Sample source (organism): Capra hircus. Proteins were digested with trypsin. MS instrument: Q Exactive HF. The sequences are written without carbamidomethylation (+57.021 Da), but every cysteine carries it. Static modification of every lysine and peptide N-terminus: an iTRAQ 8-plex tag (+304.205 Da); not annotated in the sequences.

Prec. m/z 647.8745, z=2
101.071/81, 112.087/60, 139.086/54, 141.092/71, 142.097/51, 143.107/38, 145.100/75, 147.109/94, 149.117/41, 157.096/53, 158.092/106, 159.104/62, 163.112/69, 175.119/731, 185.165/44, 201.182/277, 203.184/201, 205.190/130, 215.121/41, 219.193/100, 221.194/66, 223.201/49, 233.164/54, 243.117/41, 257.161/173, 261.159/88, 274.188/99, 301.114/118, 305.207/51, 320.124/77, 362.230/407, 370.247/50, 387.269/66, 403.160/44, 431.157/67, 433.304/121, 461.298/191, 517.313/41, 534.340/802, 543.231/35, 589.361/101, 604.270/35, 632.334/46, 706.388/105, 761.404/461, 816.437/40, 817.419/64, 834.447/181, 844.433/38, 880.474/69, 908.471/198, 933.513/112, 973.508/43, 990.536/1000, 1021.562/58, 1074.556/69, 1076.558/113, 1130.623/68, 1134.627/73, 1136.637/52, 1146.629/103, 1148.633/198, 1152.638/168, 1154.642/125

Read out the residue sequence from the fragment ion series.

The precursor, m/z 647.8745 with charge state 2+, has neutral mass 1293.734 Da.

Here is the y series, read from the C-terminus and starting from water plus a proton (19.018):
y1 175.119: +156.101 = R
y2 274.188: +99.069 = V
y3 387.269: +113.081 = L/I
y4 534.340: +147.071 = F
y6 706.388: +172.048 = perhaps D + G (order unknown)
y7 834.447: +128.059 = Q
y8 933.513: +99.066 = V
Spacing between the final y ion and MH+: 361.23 = G with the terminal +304.21

We read the b series from the N-terminus, starting from a proton (1.007):
b1 362.230: +361.223 = G with the terminal +304.21
b2 461.298: +99.068 = V
b3 589.361: +128.063 = Q
b5 761.404: +172.043 = perhaps D + G (order unknown)
b6 908.471: +147.067 = F
b7 1021.562: +113.091 = L/I
Step from the final b ion to the whole peptide (MH+ - H2O): 255.17 = perhaps R + V (order unknown)

Reading, N- to C-terminus: GVQ<gap 172.043>FLVR (unresolved stretches are given as masses). I and L are not distinguished.

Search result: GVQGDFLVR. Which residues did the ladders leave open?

172.043 Da is GD, whose residues add up to 172.048.
Peptide mass: 1293.735 Da (calculated).

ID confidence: 99%
Identified fragments:
101.07 immonium Q
112.09 immonium R-NH3
158.09 y1-NH3
175.12 y1
233.16 internal FL-CO
257.16 y2-NH3
261.16 internal FL
274.19 y2
301.11 internal QGD
320.12 internal GDF
362.23 b1
370.25 y3-NH3
387.27 y3
433.30 a2
461.30 b2
517.31 y4-NH3
534.34 y4
589.36 b3
632.33 y5-NH3
706.39 y6
761.40 b5
816.44 y7-H2O
817.42 y7-NH3
834.45 y7
908.47 b6
933.51 y8
1021.56 b7